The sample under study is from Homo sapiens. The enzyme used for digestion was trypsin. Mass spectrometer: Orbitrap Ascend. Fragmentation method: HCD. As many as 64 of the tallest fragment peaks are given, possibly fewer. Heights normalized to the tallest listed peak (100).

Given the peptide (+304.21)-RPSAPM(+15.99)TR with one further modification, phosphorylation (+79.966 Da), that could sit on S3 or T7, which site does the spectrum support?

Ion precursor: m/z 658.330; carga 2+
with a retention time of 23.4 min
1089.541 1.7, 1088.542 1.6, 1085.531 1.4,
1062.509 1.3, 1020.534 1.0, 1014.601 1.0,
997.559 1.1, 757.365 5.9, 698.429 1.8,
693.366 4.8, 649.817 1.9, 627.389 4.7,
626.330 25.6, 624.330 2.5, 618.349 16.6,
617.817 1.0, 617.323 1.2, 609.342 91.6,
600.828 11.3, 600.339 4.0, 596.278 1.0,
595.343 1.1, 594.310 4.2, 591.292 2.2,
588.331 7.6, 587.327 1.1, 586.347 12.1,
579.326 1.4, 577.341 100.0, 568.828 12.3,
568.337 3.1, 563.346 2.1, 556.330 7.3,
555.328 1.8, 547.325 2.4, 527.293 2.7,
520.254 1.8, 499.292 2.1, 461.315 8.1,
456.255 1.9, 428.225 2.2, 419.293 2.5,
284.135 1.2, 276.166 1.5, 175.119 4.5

The modification lies on S3, hence (+304.21)-RPS(+79.97)APM(+15.99)TR. Putting the modification on S3 matches y2 at 276.166, y4 at 520.254 and y5 at 591.292; putting it on T7 does not.

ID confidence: very strong, 99%
Interpreted peaks: 175.119 = y1, 276.166 = y2, 456.255 = y4-CH4SO, 461.315 = b1, 520.254 = y4, 527.293 = y5-CH4SO, 591.292 = y5, 609.342 = precursor-H3PO4++, 626.330 = precursor-CH4SO++, 627.389 = b3-H3PO4, 649.817 = precursor-NH3++, 698.429 = b4-H3PO4, 757.365 = y7-H3PO4